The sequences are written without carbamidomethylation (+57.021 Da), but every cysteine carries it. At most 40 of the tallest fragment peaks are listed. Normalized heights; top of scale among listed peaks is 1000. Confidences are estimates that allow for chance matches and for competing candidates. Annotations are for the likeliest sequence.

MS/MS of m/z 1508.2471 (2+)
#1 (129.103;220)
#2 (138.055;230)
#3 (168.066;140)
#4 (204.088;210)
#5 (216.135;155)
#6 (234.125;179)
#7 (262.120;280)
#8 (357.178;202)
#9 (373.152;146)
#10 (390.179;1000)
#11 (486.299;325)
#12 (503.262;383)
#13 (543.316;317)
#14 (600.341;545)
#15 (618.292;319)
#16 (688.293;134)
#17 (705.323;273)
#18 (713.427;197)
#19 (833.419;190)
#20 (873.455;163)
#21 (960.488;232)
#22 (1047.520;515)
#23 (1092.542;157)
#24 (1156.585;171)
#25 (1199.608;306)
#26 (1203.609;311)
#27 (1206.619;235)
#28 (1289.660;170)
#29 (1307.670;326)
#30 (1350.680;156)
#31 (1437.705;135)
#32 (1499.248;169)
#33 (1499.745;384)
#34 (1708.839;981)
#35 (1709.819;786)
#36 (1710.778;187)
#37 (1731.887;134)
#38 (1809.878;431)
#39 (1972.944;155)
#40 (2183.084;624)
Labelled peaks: b3 (390.179), y17 (1708.839), y21 (2183.084), y6 (600.341), y10 (1047.520), y18 (1809.878), prec-NH3 2+ (1499.745), b4 (503.262), b11 (1307.670), y4 (486.299), b5 (618.292), y5 (543.316), y12 (1203.609), y23 2+ (1199.608), b2 (262.120), b6 (705.323), b10 (1206.619), y9 (960.488), y1-H2O (129.103), internal QLD (357.178), y7 (713.427), b7 (833.419), a2 (234.125), b11-H2O (1289.660), prec-H2O 2+ (1499.248), y8 (873.455), y13 (1350.680), internal SK (216.135), y19 (1972.944), b3-NH3 (373.152), y14 (1437.705), b6-NH3 (688.293)
Peptide call: NFQLDSKPLYTPSSSFGVSSCLGGPLEK
Probability correct: 99%
Formula: C134H207N33O44S
Monoisotopic mass: 3014.4695 Da
Precursor mass error: +3.4 ppm
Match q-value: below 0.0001
Order not fixed by the main ion series: N1-F2, P8-L9, P12-S14, G17-V18, P25-K28

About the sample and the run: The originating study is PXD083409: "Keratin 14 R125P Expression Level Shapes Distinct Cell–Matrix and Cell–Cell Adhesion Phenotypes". Organism(s): Homo sapiens. Sample conditions: material: integrin adhesion complexes from keratinocytes; time: 72 h culture; extract: DTBP-crosslinked integrin adhesion complex isolation, in-gel trypsin digestion. The proteins had been digested by trypsin. The spectra were recorded on Q Exactive HF.